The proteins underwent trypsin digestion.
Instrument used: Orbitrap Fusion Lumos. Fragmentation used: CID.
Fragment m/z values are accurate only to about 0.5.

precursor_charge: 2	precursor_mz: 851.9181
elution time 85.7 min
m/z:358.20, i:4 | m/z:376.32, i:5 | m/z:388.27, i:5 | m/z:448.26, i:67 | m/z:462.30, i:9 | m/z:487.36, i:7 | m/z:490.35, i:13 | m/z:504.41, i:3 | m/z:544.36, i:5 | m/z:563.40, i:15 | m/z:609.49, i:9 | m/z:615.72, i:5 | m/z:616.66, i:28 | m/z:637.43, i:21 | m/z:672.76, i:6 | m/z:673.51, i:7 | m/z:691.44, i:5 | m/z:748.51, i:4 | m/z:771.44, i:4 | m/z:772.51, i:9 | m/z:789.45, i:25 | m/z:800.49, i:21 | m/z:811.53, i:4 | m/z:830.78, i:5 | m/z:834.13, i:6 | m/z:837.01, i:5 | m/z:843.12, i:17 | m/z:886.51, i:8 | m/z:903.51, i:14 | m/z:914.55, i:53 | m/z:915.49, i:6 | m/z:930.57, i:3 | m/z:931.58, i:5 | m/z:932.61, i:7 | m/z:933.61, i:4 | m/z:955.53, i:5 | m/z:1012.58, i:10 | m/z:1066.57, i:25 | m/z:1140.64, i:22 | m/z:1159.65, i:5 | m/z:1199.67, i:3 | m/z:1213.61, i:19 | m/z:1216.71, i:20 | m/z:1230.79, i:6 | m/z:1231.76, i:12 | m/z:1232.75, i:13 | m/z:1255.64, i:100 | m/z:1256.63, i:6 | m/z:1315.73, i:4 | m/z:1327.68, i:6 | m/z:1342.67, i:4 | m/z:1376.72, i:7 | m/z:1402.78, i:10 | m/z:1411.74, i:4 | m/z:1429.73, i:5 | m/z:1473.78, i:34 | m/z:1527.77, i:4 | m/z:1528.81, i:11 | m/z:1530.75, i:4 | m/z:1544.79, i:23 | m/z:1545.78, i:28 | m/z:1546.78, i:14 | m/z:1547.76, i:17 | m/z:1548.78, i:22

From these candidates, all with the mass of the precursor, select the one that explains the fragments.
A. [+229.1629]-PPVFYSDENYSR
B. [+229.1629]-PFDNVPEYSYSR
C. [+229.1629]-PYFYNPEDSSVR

C: [+229.1629]-PYFYNPEDSSVR.

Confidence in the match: high, 99%
Labelled peaks:
1255.64: b8
448.26: y4
914.55: b5
1066.57: y9
789.45: y7
1140.64: b7
637.43: b3
800.49: b4
1213.61: y10
843.12: precursor-H2O++
563.40: y5
903.51: y8
490.35: b2
1528.81: b11
772.51: a4
609.49: a3
462.30: a2
886.51: a5 or y8-NH3
1376.72: y11
915.49: b5 13C
1256.63: b8 13C
1429.73: b10
1342.67: b9
771.44: y7-H2O
1411.74: b10-H2O